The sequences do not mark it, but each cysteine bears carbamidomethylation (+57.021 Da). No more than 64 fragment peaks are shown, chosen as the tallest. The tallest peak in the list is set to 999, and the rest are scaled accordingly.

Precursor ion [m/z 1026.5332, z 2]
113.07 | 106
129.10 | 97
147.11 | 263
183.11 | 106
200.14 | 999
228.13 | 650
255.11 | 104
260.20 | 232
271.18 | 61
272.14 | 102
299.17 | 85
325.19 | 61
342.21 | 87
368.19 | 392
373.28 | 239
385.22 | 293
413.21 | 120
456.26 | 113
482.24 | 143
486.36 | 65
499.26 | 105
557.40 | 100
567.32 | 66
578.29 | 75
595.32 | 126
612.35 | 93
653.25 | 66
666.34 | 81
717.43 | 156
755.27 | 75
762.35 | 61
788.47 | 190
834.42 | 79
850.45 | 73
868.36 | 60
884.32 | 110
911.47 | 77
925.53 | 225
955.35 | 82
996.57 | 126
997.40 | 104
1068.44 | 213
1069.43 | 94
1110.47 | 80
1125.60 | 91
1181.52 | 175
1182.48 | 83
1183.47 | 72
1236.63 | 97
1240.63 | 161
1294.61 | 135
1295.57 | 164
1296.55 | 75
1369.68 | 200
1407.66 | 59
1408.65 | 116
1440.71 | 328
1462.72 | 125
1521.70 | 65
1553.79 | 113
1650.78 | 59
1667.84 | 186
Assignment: NLR(cit)NLAEDEAHACAILIK
Est. probability: 99%
Calculated monoisotopic mass: 2051.0470 Da | Precursor mass error: +2.4 ppm | Share of listed intensity explained: 65% | Backbone bonds with an ion: 15 of 17 | From protein: Lethal(2) giant larvae protein homolog 1 (LLGL1, Q15334) | Location: 1047-1064 | Observed mass: 2051.052 Da
Matched peaks: 147.11 = y1, 260.20 = y2, 373.28 = y3, 486.36 = y4, 557.40 = y5, 717.43 = y6, 788.47 = y7, 925.53 = y8, 996.57 = y9, 1240.63 = y11, 1369.68 = y12, 1440.71 = y13, 1553.79 = y14, 1667.84 = y15, 834.42 = y15^2, 228.13 = b2, 385.22 = b3, 499.26 = b4, 612.35 = b5, 129.10 = y1-H2O, 368.19 = b3-NH3, 482.24 = b4-NH3, 595.32 = b5-NH3, 200.14 = a2, 271.18 = LR(cit) internal, 272.14 = R(cit)N internal, 299.17 = NLA internal, 456.26 = R(cit)NLA internal

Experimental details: Organism of origin: Homo sapiens. Sample conditions: clinical group: histologically normal; time: adult; material: spinal cord; extract: basic reversed-phase peptide fractionation; method: basic reversed-phase fractionation, LTQ Orbitrap Elite; fraction: 07. Proteins were subjected to digestion with trypsin. The fragments were produced by HCD.